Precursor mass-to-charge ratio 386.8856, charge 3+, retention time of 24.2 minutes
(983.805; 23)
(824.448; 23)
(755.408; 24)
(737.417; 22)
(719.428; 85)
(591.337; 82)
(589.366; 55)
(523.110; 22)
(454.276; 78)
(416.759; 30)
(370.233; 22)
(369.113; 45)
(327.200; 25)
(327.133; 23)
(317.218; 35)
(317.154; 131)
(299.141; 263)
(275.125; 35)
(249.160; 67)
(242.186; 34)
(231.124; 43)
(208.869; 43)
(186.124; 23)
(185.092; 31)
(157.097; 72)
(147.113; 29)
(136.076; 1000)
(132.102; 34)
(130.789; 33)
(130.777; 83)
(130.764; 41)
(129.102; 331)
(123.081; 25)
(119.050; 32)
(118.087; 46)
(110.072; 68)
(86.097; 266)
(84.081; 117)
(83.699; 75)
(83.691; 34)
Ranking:
1. YYLKHHGKL, probability 99%
Precursor mass error: +0.4 ppm; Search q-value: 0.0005
Matched peaks: 84.081 imm(K-NH3), 86.097 imm(L/I), 110.072 imm(H), 132.102 y1, 136.076 imm(Y), 186.124 int. GK, 242.186 y2-H2O, 275.125 int. HH, 299.141 a2, 317.218 y3, 327.133 b2, 416.759 y7(2+), 454.276 y4, 591.337 y5, 719.428 y6

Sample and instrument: The specimen is from Homo sapiens. The peptides were not produced by a protease digestion step. The data come from Q Exactive HF.